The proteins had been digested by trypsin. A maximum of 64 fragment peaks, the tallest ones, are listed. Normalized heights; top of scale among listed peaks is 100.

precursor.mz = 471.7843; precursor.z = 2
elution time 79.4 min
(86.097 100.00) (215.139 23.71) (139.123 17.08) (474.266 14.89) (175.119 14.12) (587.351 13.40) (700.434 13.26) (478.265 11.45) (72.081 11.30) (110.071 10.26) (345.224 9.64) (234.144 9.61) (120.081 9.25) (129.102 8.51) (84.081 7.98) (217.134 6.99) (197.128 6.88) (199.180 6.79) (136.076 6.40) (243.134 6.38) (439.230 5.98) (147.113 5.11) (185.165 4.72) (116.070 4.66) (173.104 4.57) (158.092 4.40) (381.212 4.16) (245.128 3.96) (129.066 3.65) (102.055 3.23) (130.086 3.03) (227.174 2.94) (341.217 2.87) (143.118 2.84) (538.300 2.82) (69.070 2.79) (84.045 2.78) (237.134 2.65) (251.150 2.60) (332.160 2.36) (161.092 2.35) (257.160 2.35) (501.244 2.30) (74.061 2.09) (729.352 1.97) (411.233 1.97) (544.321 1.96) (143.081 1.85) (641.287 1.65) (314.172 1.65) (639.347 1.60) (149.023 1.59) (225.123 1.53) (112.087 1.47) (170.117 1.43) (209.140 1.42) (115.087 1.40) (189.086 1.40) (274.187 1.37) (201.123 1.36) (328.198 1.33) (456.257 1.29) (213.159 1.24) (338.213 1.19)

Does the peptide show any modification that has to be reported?
No.

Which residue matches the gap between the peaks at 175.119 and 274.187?
Measured gap 99.068 versus residue mass 99.068: a match to valine (V).

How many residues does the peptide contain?
The peptide has 8 residues.

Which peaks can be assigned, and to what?
y1+ = 175.119, y2+ = 274.187, y3+ = 345.224, y4+ = 474.266, y5+ = 587.351, y6+ = 700.434, b2+ = 243.134, y1-NH3+ = 158.092, y2-NH3+ = 257.160, y3-NH3+ = 328.198, y4-H2O+ = 456.257, b2-H2O+ = 225.123, a1+ = 102.055, a2+ = 215.139, internal IL-CO = 199.180, internal IL = 227.174, internal LEA = 314.172, immonium V = 72.081, immonium E-H2O = 84.045, immonium L/I = 86.097, immonium R-NH3 = 112.087

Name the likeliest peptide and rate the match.
EILLEAVR
Confidence: 99%
Lower-ranked matches: none found

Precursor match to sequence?
The error is -0.6 ppm, given a calculated m/z of 471.7846.